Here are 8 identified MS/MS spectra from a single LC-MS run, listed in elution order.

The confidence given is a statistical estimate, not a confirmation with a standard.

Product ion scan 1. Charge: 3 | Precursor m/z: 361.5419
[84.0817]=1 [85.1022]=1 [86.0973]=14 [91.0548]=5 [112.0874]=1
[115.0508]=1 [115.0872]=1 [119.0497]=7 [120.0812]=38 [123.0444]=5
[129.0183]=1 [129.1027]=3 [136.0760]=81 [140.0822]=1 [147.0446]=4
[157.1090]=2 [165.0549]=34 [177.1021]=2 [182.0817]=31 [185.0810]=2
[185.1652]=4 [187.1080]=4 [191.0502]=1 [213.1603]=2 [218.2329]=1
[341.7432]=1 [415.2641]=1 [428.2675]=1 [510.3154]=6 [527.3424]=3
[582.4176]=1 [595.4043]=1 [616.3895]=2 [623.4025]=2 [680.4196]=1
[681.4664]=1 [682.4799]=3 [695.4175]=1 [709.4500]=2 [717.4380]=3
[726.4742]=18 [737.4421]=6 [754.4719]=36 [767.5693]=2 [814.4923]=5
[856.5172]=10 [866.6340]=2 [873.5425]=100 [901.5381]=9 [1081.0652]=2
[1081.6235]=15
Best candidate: RTLRIGGFY, probability 90%
Matched intensity: 72%
What each peak is: 182.0817: y1, 527.3424: b4, 754.4719: b7, 901.5381: b8, 510.3154: b4-NH3, 623.4025: b5-NH3, 680.4196: b6-NH3, 737.4421: b7-NH3, 726.4742: a7, 873.5425: a8, 115.0508: internal GG, 86.0973: imm(L/I), 112.0874: imm(R-NH3), 120.0812: imm(F), 136.0760: imm(Y)

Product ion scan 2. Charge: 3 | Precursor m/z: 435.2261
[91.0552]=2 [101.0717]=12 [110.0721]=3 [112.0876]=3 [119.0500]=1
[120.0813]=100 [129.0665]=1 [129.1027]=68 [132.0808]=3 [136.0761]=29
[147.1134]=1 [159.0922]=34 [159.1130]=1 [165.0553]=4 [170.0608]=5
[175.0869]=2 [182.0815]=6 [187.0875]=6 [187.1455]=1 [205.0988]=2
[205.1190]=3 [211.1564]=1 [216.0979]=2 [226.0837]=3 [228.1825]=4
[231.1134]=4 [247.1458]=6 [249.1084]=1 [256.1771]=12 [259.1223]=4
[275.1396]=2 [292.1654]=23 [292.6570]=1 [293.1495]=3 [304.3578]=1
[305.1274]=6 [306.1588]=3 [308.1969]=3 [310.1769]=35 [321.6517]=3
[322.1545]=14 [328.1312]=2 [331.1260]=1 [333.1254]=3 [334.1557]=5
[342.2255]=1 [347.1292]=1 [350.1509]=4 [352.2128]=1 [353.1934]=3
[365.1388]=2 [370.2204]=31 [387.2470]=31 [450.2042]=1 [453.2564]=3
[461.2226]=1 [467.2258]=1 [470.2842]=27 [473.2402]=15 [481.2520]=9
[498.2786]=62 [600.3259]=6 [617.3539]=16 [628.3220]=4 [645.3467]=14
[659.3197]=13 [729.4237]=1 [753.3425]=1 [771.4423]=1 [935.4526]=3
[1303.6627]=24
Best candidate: RVNQFWYKY, probability 99%
Matched intensity: 72%
What each peak is: 182.0815: y1, 310.1769: y2, 473.2402: y3, 659.3197: y4, 256.1771: b2, 370.2204: b3, 498.2786: b4, 645.3467: b5, 292.1654: y2-H2O, 293.1495: y2-NH3, 321.6517: y4-NH3 2+, 352.2128: b3-H2O, 353.1934: b3-NH3, 481.2520: b4-NH3, 628.3220: b5-NH3, 228.1825: a2, 342.2255: a3, 470.2842: a4, 617.3539: a5, 1303.6627: prec, 306.1588: internal FW-CO, 322.1545: internal WY-CO, 334.1557: internal FW, 350.1509: internal WY, 101.0717: imm(Q), 112.0876: imm(R-NH3), 120.0813: imm(F), 136.0761: imm(Y), 159.0922: imm(W)

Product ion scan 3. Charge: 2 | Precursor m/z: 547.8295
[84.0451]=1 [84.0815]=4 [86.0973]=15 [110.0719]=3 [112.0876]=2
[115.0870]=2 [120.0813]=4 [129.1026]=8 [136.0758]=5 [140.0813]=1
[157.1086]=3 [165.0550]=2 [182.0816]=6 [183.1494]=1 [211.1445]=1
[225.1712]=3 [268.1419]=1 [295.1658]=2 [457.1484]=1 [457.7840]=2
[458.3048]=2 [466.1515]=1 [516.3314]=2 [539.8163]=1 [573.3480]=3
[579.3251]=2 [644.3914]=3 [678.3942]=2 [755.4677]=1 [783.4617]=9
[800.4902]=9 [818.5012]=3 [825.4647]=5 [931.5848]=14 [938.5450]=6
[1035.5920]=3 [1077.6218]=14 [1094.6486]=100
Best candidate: RLFVGARIY, probability 99%
Matched intensity: 70%
What each peak is: 182.0816: y1, 295.1658: y2, 579.3251: y5, 678.3942: y6, 825.4647: y7, 938.5450: y8, 516.3314: b4, 573.3480: b5, 644.3914: b6, 800.4902: b7, 783.4617: b7-NH3, 1094.6486: prec, 86.0973: imm(L/I), 112.0876: imm(R-NH3), 120.0813: imm(F), 136.0758: imm(Y)

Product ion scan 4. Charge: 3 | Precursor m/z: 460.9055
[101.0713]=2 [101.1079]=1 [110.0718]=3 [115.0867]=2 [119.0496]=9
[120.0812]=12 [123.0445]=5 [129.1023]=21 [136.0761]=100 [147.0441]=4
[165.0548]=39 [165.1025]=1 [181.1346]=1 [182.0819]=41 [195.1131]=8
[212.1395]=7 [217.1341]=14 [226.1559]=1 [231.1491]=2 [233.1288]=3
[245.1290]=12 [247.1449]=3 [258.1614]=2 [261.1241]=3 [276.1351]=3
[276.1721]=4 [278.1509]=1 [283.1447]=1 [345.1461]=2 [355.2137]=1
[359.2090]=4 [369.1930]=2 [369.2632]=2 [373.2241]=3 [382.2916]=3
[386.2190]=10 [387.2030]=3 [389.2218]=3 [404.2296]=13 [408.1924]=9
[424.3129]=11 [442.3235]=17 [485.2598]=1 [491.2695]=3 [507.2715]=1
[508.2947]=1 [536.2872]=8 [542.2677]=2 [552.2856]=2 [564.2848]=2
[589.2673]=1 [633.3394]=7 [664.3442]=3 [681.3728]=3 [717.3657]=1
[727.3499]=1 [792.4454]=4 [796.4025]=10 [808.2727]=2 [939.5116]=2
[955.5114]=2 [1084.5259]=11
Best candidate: KFQPYKPFYY, probability 99%
Matched intensity: 60%
What each peak is: 182.0819: y1, 345.1461: y2, 589.2673: y4, 717.3657: y5, 276.1721: b2, 404.2296: b3, 664.3442: b5, 792.4454: b6, 258.1614: b2-H2O, 386.2190: b3-H2O, 387.2030: b3-NH3, 101.1079: a1, 217.1341: internal PF-CO, 226.1559: internal KP, 233.1288: internal PY-CO, 245.1290: internal PF, 261.1241: internal PY, 276.1351: internal FQ, 373.2241: internal KPF, 389.2218: internal PYK, 408.1924: internal PFY, 536.2872: internal YKPF, 633.3394: internal PYKPF, 796.4025: internal PYKPFY, 101.0713: imm(Q), 120.0812: imm(F), 136.0761: imm(Y)

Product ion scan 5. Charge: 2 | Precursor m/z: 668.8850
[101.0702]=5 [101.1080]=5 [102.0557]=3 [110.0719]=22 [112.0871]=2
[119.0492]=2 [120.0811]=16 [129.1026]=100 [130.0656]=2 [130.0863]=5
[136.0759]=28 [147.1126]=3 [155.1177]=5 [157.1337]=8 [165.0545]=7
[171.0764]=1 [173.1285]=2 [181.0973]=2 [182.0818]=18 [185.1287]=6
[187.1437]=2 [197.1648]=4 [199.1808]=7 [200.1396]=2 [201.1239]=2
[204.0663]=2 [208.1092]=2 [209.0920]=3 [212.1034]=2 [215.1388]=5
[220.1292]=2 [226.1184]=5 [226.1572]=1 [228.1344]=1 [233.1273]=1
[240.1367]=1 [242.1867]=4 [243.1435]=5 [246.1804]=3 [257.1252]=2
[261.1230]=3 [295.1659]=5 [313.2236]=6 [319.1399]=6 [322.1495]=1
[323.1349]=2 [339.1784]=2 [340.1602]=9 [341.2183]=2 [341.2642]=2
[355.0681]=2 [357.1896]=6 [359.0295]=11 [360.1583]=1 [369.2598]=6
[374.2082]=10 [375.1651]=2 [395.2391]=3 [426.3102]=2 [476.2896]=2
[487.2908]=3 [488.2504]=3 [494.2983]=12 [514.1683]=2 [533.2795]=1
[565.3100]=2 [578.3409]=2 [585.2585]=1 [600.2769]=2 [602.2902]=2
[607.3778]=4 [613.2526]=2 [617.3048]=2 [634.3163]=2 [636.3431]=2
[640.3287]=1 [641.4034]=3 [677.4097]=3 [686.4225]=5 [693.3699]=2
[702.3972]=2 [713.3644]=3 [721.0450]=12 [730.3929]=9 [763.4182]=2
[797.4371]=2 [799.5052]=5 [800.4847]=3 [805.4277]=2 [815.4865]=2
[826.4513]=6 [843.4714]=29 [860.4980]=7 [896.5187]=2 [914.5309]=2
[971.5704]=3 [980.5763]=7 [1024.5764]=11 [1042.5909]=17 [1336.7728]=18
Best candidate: KNNPYLIKALY, probability 99%
Matched intensity: 39%
What each peak is: 182.0818: y1, 295.1659: y2, 494.2983: y4, 607.3778: y5, 980.5763: y8, 243.1435: b2, 357.1896: b3, 617.3048: b5, 730.3929: b6, 843.4714: b7, 971.5704: b8, 1042.5909: b9, 578.3409: b10 2+, 476.2896: y4-H2O, 226.1184: b2-NH3, 339.1784: b3-H2O, 340.1602: b3-NH3, 600.2769: b5-NH3, 713.3644: b6-NH3, 826.4513: b7-NH3, 1024.5764: b9-H2O, 101.1080: a1, 702.3972: a6, 313.2236: internal IKA, 374.2082: internal PYL, 375.1651: internal NPY, 426.3102: internal LIKA, 487.2908: internal PYLI, 488.2504: internal NPYL, 686.4225: internal PYLIKA, 136.0759: imm(Y)

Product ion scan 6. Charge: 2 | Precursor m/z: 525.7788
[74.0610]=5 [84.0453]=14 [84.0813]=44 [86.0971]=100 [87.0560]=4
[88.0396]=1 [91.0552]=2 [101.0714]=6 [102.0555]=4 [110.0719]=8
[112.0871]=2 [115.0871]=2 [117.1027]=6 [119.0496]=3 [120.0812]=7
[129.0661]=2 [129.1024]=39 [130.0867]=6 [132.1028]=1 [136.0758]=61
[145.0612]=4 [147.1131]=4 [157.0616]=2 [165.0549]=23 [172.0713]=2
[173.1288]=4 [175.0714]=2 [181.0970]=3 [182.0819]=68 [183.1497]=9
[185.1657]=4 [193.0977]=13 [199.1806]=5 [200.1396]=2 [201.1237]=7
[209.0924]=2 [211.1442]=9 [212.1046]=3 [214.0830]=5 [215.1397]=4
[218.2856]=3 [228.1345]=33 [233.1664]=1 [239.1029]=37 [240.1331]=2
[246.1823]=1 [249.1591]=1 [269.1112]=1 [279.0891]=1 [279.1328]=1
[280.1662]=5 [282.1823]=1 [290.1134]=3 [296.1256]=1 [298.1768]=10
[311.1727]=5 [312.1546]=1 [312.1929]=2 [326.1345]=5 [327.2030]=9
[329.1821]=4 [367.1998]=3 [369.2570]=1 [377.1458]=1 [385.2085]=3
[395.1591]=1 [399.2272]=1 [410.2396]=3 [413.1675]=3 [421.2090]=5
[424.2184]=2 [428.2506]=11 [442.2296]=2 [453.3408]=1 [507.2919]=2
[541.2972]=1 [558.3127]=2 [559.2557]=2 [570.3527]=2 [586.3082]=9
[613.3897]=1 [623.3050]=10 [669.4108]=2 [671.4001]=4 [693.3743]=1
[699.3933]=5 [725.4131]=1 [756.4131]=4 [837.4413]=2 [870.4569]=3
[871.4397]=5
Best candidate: VQVTPLSSGY, probability 99%
Matched intensity: 61%
What each peak is: 182.0819: y1, 239.1029: y2, 326.1345: y3, 413.1675: y4, 623.3050: y6, 228.1345: b2, 327.2030: b3, 428.2506: b4, 725.4131: b7, 395.1591: y4-H2O, 410.2396: b4-H2O, 507.2919: b5-H2O, 200.1396: a2, 145.0612: internal SG, 157.0616: internal SS-H2O, 173.1288: internal VT-CO, 175.0714: internal SS, 183.1497: internal PL-CO, 201.1237: internal VT, 211.1442: internal PL, 280.1662: internal VTP-H2O, 298.1768: internal VTP, 311.1727: internal QVT-H2O, 312.1929: internal TPL, 329.1821: internal QVT, 385.2085: internal PLSS, 399.2272: internal TPLS, 442.2296: internal PLSSG, 74.0610: imm(T), 84.0453: imm(Q-NH3), 86.0971: imm(L/I), 101.0714: imm(Q), 136.0758: imm(Y)

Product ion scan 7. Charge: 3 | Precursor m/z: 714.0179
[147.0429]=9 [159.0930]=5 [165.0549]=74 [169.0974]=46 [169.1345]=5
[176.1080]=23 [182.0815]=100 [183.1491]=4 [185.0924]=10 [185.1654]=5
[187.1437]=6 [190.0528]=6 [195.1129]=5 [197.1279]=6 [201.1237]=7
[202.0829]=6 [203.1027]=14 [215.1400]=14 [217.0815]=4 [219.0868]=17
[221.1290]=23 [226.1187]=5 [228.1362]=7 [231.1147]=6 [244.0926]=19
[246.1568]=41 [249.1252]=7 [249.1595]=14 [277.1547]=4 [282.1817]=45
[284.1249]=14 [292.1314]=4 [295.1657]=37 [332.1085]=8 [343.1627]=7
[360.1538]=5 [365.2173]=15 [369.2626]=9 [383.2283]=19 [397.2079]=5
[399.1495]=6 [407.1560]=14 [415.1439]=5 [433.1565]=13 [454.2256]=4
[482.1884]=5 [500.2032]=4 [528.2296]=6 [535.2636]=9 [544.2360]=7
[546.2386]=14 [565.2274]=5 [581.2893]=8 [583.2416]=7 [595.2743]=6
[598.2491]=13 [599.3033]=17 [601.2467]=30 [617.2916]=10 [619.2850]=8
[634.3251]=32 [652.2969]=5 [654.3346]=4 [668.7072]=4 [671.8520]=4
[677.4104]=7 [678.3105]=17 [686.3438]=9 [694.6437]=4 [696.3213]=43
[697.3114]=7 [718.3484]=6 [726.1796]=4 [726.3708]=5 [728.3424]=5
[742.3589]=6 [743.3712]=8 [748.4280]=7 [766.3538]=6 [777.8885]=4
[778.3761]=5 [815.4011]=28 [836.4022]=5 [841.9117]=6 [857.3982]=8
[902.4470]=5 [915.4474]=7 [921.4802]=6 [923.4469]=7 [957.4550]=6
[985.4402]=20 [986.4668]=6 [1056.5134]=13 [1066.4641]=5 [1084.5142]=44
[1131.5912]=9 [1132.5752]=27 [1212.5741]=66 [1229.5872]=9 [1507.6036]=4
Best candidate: FTELNHDQVQKVDQYLY, probability 99%
Matched intensity: 29%
What each peak is: 182.0815: y1, 295.1657: y2, 249.1252: b2, 742.3589: b6, 857.3982: b7, 985.4402: b8, 1084.5142: b9, 1212.5741: b10, 777.8885: b13 2+, 841.9117: b14 2+, 923.4469: b15 2+, 277.1547: y2-H2O, 231.1147: b2-H2O, 360.1538: b3-H2O, 221.1290: a2, 957.4550: a8, 1056.5134: a9, 343.1627: internal DQV, 407.1560: internal DQY

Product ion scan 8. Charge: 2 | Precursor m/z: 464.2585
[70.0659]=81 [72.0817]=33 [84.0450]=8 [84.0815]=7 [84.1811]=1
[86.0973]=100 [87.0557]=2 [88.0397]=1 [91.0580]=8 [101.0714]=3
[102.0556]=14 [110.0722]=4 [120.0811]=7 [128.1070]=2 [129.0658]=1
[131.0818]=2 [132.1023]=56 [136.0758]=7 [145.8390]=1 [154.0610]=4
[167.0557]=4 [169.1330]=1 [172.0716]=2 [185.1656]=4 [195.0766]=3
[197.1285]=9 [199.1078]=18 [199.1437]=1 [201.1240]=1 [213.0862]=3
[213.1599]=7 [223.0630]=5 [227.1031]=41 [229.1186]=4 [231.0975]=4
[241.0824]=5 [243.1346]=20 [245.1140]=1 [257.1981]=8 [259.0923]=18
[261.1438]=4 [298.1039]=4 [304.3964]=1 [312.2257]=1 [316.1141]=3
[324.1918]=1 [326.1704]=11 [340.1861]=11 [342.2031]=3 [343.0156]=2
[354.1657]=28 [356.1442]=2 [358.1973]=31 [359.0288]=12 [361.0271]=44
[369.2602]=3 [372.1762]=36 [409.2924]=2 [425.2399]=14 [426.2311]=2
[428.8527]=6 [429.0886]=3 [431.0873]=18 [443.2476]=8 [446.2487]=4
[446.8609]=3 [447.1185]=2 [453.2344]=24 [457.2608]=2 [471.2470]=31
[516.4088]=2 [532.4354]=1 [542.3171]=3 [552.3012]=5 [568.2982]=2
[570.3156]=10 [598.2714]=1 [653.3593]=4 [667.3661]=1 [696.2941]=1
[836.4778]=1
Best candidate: EELVVPEL, probability 99%
Matched intensity: 76%
What each peak is: 132.1023: y1, 261.1438: y2, 358.1973: y3, 457.2608: y4, 259.0923: b2, 372.1762: b3, 471.2470: b4, 570.3156: b5, 667.3661: b6, 243.1346: y2-H2O, 340.1861: y3-H2O, 241.0824: b2-H2O, 354.1657: b3-H2O, 453.2344: b4-H2O, 552.3012: b5-H2O, 102.0556: a1, 231.0975: a2, 443.2476: a4, 542.3171: a5, 169.1330: internal VP-CO, 185.1656: internal LV-CO, 197.1285: internal VP, 199.1078: internal PE-CO, 199.1437: internal VV, 213.1599: internal LV, 227.1031: internal PE, 312.2257: internal LVV, 324.1918: internal ELV-H2O, 326.1704: internal VPE, 342.2031: internal ELV, 425.2399: internal VVPE, 70.0659: imm(P), 72.0817: imm(V), 84.0450: imm(E-H2O), 86.0973: imm(L/I)

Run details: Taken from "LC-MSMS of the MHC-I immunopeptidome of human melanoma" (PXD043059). The sample is from Homo sapiens. Conditions of this sample: extract: MHC class I immunoprecipitated peptides. The experiment did not involve protease digestion of the sample. Spectrometer: orbitrap.